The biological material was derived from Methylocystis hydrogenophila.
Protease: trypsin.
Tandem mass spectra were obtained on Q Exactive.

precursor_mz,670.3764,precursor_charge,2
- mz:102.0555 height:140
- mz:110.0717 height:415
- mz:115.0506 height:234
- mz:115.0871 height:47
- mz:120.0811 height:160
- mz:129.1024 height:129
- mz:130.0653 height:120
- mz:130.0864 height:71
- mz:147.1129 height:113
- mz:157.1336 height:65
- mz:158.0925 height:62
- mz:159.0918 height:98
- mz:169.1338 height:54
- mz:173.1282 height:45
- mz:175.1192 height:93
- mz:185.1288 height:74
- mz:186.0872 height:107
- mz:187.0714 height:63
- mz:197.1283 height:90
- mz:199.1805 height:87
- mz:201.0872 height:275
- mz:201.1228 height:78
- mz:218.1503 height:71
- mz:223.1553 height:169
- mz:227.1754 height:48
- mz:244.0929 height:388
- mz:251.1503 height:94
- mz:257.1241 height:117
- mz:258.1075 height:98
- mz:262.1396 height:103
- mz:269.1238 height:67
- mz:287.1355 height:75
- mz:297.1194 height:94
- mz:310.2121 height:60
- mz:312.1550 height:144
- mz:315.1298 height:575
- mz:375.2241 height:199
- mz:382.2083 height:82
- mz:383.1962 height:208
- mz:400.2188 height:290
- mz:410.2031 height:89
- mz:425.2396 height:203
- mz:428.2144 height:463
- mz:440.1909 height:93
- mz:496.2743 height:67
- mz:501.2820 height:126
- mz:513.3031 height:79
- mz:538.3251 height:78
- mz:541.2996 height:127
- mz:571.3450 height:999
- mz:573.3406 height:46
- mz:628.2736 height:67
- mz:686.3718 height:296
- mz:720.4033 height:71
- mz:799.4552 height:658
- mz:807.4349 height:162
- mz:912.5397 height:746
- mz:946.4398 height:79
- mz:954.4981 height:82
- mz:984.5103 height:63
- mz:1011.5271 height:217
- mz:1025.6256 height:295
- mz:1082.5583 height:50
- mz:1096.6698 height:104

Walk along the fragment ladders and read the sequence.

For precursor m/z 670.3764 and charge 2+: neutral mass 1338.738 Da.

y ions, from the C-terminus, starting at water plus a proton (19.018):
y1 147.1129: +128.0951 = K
y2 262.1396: +115.0267 = D
y3 375.2241: +113.0845 = L/I
y5 571.3450: +196.1209 = a gap consistent with P + V
y6 686.3718: +115.0268 = D
y7 799.4552: +113.0834 = L/I
y8 912.5397: +113.0845 = L/I
y9 1025.6256: +113.0859 = L/I
y10 1096.6698: +71.0442 = A
Intact peptide (MH+) less the final y ion: 243.08 = a gap consistent with D + Q, or E + N

b ladder from the N-terminus, baseline proton = 1.007:
b(n) 115.0506: +114.0433 = tentatively N, or G + G
b(n) 244.0929: +129.0423 = E
b(n) 315.1298: +71.0369 = A
b(n) 428.2144: +113.0846 = L/I
b(n) 541.2996: +113.0852 = L/I

That gives <gap 114.0433>EALLLD<gap 196.1209>LDK; these steps do not settle the rest. L stands for leucine or isoleucine, which have the same mass.

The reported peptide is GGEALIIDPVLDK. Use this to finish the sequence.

GG weighs 114.043, for the gap of 114.0433.
PV weighs 196.121, for the gap of 196.1209.
Peptide mass: 1338.739 Da (calculated).

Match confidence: 0.99
What each peak is: 571.3450 is y(5), 912.5397 is y(8), 799.4552 is y(7), 315.1298 is b(4), 428.2144 is b(5), 244.0929 is b(3), 686.3718 is y(6), 1025.6256 is y(9), 400.2188 is a(5), 201.0872 is internal EA, 115.0506 is b(2), 425.2396 is internal IDPV, 375.2241 is y(3), 312.1550 is internal DPV, 102.0555 is immonium E, 129.1024 is y(1)-H2O, 541.2996 is b(6), 147.1129 is y(1), 1096.6698 is y(10), 262.1396 is y(2), 258.1075 is internal GEA, 297.1194 is b(4)-H2O, 197.1283 is internal PV, 410.2031 is b(5)-H2O, 199.1805 is internal LI-CO, 513.3031 is a(6), 287.1355 is a(4), 185.1288 is internal AL, 130.0864 is y(1)-NH3, 157.1336 is internal AL-CO, 187.0714 is internal GE, 310.2121 is internal PVL, 169.1338 is internal PV-CO, 227.1754 is internal LI